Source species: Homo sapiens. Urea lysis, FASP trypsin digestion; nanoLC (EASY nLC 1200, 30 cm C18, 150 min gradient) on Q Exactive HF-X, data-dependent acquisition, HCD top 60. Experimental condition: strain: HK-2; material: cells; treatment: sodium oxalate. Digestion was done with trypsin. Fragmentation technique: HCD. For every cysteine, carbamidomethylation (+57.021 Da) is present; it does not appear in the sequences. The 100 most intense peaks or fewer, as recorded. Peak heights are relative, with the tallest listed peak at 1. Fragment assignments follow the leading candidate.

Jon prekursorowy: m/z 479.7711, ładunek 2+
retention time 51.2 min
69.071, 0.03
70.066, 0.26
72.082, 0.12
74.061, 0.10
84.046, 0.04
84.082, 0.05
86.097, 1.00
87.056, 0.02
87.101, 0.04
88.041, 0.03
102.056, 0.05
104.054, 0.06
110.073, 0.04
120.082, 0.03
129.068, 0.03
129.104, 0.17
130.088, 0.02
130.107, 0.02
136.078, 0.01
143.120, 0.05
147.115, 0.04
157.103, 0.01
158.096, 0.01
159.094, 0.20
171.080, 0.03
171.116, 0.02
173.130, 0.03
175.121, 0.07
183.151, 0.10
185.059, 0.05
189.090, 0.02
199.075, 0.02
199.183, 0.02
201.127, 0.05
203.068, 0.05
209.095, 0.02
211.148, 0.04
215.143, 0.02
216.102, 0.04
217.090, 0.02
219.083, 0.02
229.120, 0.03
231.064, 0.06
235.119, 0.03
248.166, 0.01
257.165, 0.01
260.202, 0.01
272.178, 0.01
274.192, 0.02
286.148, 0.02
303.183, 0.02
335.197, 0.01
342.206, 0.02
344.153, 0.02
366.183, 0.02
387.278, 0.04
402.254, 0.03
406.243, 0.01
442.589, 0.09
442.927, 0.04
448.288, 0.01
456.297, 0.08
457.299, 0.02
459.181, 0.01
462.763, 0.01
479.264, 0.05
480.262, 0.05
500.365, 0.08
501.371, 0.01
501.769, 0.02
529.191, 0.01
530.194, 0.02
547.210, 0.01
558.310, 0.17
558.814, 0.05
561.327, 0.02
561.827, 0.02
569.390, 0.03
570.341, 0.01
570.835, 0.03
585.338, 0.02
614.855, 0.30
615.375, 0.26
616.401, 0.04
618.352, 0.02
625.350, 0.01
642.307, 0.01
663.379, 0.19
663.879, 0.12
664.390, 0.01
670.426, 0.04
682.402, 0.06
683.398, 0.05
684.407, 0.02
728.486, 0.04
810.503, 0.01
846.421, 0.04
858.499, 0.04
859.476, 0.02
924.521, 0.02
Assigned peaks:
72.082,imm V
86.097,imm L/I
87.101,imm L/I isotope
88.041,a1
158.096,y1-NH3
175.121,y1
203.068,a2
231.064,b2
257.165,y2-NH3
274.192,y2
342.206,internal-IDL
344.153,b3
387.278,y3
459.181,b4
500.365,y4
501.371,y4 isotope
728.486,y6
Rank 1: DDIDLIVR
Est. probability: 90%
Close rivals: -
Modified residues: none
Calculated monoisotopic mass: 957.5131 Da
Explained intensity: 30%
Bonds covered: 6 of 7
Protein match: Eukaryotic translation initiation factor 3 subunit D (EIF3D, O15371)
Location: 367-374
Taxon: Homo sapiens
Measured neutral mass: 957.528 Da
Stretches of unproven order: none